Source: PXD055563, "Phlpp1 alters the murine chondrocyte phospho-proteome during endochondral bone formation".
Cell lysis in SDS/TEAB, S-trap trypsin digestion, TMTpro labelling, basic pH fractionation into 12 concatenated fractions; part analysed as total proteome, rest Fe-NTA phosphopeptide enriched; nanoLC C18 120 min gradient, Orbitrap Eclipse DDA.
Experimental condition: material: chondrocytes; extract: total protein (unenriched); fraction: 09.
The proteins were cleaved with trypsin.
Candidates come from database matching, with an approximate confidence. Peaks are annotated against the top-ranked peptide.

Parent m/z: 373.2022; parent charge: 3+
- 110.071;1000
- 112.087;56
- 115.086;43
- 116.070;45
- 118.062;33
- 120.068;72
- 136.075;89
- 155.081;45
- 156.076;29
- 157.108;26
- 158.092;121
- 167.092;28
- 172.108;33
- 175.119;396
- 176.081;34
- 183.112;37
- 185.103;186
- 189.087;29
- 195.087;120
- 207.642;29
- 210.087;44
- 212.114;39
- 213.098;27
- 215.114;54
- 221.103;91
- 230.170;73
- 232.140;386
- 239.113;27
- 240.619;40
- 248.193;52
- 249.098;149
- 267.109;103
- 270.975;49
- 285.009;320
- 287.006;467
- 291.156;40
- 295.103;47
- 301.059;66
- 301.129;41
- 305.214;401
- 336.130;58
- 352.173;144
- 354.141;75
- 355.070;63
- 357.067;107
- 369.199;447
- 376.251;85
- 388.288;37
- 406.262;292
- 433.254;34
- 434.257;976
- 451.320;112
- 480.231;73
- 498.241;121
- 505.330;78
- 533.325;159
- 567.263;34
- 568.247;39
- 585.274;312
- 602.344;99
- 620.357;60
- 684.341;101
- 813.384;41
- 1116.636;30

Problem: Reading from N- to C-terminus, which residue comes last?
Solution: The residue is arginine (R).

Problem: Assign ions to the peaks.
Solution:
| m/z | ion |
|---|---|
| 175.119 | y1 +R |
| 232.140 | y2 +G |
| 369.199 | y3 +H |
| 185.103 | y3^2+ |
| 498.241 | y4 +E |
| 585.274 | y5 +S |
| 684.341 | y6 +V |
| 434.257 | b1 +(+304.21)-E |
| 533.325 | b2 +V |
| 620.357 | b3 +S |
| 157.108 | y1-H2O |
| 158.092 | y1-NH3 |
| 215.114 | y2-NH3 |
| 352.173 | y3-NH3 |
| 480.231 | y4-H2O |
| 240.619 | y4-H2O^2+ |
| 567.263 | y5-H2O |
| 568.247 | y5-NH3 |
| 602.344 | b3-H2O |
| 406.262 | a1 |
| 505.330 | a2 |
| 167.092 | int HG-CO |
| 195.087 | int HG |
| 239.113 | int EH-CO |
| 249.098 | int EH-H2O |
| 267.109 | int EH |
| 336.130 | int SEH-H2O |
| 354.141 | int SEH |
| 110.071 | imm(H) |
| 112.087 | imm(R-NH3) |
| 305.214 | intact tag |

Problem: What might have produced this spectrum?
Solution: (+304.21)-EVSEHGR
Estimated probability: 0.99
Alternatives: none found

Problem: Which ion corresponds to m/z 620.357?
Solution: The identity of the m/z 620.357 peak is b3: the first 3 residues (EVS), charge 1+.

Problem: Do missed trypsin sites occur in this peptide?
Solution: None present.